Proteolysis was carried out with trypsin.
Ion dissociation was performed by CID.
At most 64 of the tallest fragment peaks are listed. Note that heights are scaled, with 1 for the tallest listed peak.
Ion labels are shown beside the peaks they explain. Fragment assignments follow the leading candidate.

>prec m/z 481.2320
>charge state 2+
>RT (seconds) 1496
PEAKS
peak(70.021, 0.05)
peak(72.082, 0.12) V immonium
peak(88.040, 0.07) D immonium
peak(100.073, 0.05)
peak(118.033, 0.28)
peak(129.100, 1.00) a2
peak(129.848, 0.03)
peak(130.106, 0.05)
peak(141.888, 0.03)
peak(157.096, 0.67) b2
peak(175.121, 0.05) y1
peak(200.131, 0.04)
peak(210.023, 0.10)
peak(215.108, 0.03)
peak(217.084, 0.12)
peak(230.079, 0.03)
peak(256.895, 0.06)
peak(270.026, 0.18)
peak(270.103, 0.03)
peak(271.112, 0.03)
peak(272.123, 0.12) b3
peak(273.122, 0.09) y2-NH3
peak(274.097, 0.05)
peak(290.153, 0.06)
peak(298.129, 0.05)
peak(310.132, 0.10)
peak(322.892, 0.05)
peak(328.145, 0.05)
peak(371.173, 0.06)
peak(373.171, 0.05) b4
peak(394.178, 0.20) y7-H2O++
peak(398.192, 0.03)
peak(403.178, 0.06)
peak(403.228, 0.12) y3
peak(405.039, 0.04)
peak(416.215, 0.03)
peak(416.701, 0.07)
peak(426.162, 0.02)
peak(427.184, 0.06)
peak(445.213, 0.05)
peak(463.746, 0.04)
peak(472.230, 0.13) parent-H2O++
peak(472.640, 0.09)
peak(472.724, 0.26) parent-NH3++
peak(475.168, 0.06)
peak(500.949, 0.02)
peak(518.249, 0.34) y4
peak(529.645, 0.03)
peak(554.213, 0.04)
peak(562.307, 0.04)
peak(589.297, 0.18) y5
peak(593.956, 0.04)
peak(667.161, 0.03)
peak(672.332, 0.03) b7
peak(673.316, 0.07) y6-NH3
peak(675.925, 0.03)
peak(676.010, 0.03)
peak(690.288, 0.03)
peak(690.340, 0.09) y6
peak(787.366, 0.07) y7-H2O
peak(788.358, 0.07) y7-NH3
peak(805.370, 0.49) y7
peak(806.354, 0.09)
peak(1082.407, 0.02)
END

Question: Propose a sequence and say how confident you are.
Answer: GVDTADLDR (99%)

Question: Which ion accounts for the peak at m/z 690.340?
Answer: What appears at m/z 690.340 is y6, namely the last 6 residues (TADLDR), charge 1+.

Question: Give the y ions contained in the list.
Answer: y1, y3, y4, y5, y6 and y7.